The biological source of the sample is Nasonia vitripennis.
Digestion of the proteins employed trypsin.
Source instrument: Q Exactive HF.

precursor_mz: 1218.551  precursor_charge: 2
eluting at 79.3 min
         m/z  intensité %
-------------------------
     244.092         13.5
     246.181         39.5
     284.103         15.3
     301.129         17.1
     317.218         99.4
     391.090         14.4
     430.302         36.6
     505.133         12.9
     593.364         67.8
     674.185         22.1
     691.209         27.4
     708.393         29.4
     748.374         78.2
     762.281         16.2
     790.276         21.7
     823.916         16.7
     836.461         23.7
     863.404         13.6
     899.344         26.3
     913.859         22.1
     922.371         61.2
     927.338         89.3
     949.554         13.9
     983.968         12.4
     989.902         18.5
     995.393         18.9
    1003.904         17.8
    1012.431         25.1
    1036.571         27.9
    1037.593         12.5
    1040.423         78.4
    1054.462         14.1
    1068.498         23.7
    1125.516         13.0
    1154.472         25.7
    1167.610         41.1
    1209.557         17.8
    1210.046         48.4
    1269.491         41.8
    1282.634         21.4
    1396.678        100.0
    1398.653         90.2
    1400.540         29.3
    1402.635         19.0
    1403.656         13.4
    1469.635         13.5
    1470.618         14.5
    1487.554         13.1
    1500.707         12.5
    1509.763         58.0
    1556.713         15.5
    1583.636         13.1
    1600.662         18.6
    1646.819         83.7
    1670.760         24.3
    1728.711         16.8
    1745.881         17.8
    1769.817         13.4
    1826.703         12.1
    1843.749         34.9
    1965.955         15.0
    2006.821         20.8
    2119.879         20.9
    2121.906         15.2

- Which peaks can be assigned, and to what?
  1396.68 → y12
317.22 → y3
927.34 → b7
1646.82 → y14
1040.42 → b8
593.36 → y5
922.37 → b15(2+)
1509.76 → y13
1210.05 → p-NH3(2+)
1269.49 → b10
1167.61 → y10
246.18 → y2
430.30 → y4
1843.75 → b15
708.39 → y6
1400.54 → b11
1036.57 → y9
691.21 → b5
899.34 → a7
1154.47 → b9
1012.43 → a8
836.46 → y7
1068.50 → y18(2+)
913.86 → b15-NH3(2+)
674.19 → b5-NH3
790.28 → b6
1282.63 → y11
2119.88 → b17
2006.82 → b16
995.39 → b16-NH3(2+)
1600.66 → b13
1003.90 → b16(2+)
1745.88 → y15
1209.56 → p-H2O(2+)
301.13 → b2
1728.71 → b14
823.92 → y14(2+)
284.10 → b2-NH3
391.09 → int C(+57.02)DD
244.09 → int QD
1487.55 → b12
1583.64 → b13-NH3
1125.52 → y19(2+)
505.13 → int NC(+57.02)DD
1826.70 → b15-NH3

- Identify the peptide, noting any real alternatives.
  WNC(+57.02)DDVHINDMSLQDYIAVK [very high]

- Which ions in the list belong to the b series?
  b2, b5, b6, b7, b8, b9, b10, b11, b12, b13, b14, b15, b16 and b17.

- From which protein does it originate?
  Small ribosomal subunit protein uS7 domain-containing protein (100114592, A0A7M7Q4S7), residues 47 to 66.